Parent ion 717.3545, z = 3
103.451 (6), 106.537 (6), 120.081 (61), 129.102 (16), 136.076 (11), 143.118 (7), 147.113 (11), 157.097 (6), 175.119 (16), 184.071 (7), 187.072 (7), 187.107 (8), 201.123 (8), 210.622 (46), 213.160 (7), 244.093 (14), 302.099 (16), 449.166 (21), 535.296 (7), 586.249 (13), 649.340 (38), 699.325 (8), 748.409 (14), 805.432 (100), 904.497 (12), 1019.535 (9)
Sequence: unidentified

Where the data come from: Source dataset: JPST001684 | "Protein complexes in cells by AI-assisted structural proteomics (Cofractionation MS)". Material from Bacillus subtilis subsp. subtilis str. 168 was analysed. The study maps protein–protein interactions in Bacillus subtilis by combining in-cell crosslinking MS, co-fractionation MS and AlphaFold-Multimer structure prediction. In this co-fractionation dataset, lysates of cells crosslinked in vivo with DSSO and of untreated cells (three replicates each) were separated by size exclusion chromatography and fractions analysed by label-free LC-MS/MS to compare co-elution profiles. Conditions of this sample: strain: 168. The peptides come from proteins digested with trypsin. Tandem mass spectra were obtained on Q Exactive.